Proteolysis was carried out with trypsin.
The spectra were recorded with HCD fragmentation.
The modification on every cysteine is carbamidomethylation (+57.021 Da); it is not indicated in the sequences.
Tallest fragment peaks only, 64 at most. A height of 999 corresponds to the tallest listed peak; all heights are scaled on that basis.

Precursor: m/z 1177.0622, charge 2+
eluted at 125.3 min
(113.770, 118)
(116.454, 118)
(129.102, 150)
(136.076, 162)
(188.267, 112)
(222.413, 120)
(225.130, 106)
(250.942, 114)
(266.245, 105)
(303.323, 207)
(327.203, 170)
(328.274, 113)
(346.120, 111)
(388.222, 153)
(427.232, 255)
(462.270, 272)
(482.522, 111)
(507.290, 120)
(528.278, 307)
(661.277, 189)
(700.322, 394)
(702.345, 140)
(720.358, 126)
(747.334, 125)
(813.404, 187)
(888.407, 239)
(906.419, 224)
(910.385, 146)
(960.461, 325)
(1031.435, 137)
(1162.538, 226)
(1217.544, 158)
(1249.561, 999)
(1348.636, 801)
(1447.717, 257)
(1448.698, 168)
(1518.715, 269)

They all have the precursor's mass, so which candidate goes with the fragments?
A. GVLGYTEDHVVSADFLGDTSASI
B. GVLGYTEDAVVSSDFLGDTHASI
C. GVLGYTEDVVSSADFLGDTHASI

B (GVLGYTEDAVVSSDFLGDTHASI). Matched b and y fragment ions: 3 for A, 13 for B and 8 for C.

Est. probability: 99%
Fragment ions: 1249.561 y12 | 1348.636 y13 | 700.322 y7 | 960.461 y9 | 528.278 y5 | 1518.715 y15 | 1447.717 y14 | 427.232 y4 | 888.407 b9-H2O | 1162.538 y11 | 906.419 b9 | 813.404 y8 | 327.203 b4 | 136.076 imm Y | 129.102 a2 | 702.345 b7-H2O | 720.358 b7